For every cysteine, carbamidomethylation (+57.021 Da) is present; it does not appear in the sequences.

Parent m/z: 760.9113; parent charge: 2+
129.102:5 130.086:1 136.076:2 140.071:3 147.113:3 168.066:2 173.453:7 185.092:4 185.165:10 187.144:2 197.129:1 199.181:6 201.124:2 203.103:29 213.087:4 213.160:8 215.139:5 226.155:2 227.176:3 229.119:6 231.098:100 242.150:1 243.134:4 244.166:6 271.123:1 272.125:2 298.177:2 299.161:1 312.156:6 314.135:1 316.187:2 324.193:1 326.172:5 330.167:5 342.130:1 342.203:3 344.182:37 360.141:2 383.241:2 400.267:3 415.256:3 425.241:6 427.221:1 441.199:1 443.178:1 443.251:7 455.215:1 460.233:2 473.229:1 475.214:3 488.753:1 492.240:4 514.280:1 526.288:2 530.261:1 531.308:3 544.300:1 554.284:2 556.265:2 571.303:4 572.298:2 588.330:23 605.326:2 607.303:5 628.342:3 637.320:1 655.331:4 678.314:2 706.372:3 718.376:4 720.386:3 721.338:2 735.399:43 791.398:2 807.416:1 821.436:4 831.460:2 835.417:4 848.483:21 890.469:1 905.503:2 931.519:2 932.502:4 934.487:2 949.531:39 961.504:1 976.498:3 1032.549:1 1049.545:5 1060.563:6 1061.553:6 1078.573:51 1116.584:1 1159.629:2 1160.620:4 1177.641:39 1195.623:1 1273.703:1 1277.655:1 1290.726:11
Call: TEIVETIFGMRPK (99%)
Modifications: none
Theoretical neutral mass: 1519.8069 Da
Precursor mass error: +0.8 ppm
Matched intensity: 83%
Species: Fusobacterium nucleatum
Neutral mass: 1519.808 Da
Order not shown by the fragments: T1-E2
Ions assigned: 129.102: y1-H2O, 130.086: y1-NH3, 147.113: y1, 185.165: internal IV-CO, 187.144: internal TI-CO, 197.129: internal TI-H2O, 201.124: internal VE-CO, 203.103: a2, 213.087: b2-H2O, 213.160: internal IV, 215.139: internal TI, 226.155: y2-H2O, 229.119: internal VE, 231.098: b2, 243.134: internal EI, 244.166: y2, 312.156: internal VET-H2O, 316.187: a3, 324.193: internal EIV-H2O, 326.172: b3-H2O, 330.167: internal VET, 342.203: internal EIV, 344.182: b3, 383.241: y3-NH3, 400.267: y3, 415.256: a4, 425.241: b4-H2O, 443.251: b4, 492.240: internal FGMR, 514.280: y4-NH3, 531.308: y4, 544.300: a5, 554.284: b5-H2O, 571.303: y5-NH3, 572.298: b5, 588.330: y5, 655.331: b6-H2O, 718.376: y6-NH3, 735.399: y6, 831.460: y7-NH3, 848.483: y7, 931.519: y8-H2O, 932.502: y8-NH3, 949.531: y8, 1060.563: y9-H2O, 1061.553: y9-NH3, 1078.573: y9, 1159.629: y10-H2O, 1160.620: y10-NH3, 1177.641: y10, 1273.703: y11-NH3, 1277.655: b11, 1290.726: y11

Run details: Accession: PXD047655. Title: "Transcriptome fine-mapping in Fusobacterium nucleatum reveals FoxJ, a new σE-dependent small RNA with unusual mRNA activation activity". Sample organism: Fusobacterium nucleatum subsp. nucleatum ATCC 23726. The sample: strain: ATCC 23726; material: cells; genome: NZ_CP028109.1. enzyme=trypsin. Spectra from Orbitrap Fusion, fragmentation method HCD.